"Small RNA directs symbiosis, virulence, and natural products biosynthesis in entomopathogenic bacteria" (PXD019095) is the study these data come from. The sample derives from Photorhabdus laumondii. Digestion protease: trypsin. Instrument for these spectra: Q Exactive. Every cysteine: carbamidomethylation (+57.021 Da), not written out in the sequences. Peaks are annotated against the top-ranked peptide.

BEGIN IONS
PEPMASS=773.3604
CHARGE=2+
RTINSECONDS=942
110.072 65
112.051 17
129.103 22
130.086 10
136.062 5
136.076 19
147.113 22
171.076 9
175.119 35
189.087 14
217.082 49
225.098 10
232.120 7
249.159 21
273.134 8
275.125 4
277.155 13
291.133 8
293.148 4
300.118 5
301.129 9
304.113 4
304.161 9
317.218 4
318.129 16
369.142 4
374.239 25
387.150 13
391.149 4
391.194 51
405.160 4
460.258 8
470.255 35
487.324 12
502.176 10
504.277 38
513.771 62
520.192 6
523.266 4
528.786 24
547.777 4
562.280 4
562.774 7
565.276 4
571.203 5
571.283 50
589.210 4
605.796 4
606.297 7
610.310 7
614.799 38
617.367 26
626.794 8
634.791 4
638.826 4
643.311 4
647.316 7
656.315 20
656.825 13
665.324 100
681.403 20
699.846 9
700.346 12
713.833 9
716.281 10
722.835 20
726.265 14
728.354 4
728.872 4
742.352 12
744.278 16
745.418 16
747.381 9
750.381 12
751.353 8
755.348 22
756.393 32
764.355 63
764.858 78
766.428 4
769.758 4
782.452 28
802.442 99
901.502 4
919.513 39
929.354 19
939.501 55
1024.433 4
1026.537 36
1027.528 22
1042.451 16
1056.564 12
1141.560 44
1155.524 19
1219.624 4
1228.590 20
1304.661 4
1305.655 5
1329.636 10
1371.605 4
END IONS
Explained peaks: 175.119 (y1 +R), 304.161 (y2 +E), 391.194 (y3 +S), 504.277 (y4 +I), 617.367 (y5 +I), 745.418 (y6 +Q), 802.442 (y7 +G), 939.501 (y8 +H), 470.255 (y8^2), 1026.537 (y9 +S), 513.771 (y9^2), 1141.560 (y10 +D), 571.283 (y10^2), 1228.590 (y11 +S), 614.799 (y11^2), 1329.636 (y12 +T), 665.324 (y12^2), 722.835 (y13^2 +D), 217.082 (b2 +TD), 318.129 (b3 +T), 405.160 (b4 +S), 520.192 (b5 +D), 744.278 (b7 +SH), 929.354 (b9 +GQ), 1042.451 (b10 +I), 1155.524 (b11 +I), 1371.605 (b13 +SE), 562.280 (y10-18^2), 562.774 (y10-17^2), 605.796 (y11-18^2), 656.315 (y12-18^2), 713.833 (y13-18^2), 300.118 (b3-18), 387.150 (b4-18), 502.176 (b5-18), 589.210 (b6-18), 726.265 (b7-18), 1024.433 (b10-18), 189.087 (a2), 716.281 (a7), 764.355 (precursor-18^2), 225.098 (internal SH), 304.113 (internal DTS), 391.149 (internal TSDS), 110.072 (imm(H)), 656.825 (y12-18^2 isotope), 764.858 (precursor-18^2 isotope), 1027.528 (y9 isotope)
Putative peptide: TDTSDSHGQIISER
Estimated probability: 0.99
Mods: none | Elemental formula: C61H100N20O27 | Theoretical neutral mass: 1544.7067 Da | Precursor mass error: -0.3 ppm | Matched intensity: 69% | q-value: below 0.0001 | Source protein: tRNA pseudouridine synthase B (truB, Q7MAY1) | Position in protein: 85-98 | Taxon: Photorhabdus laumondii | Order not shown by the fragments: none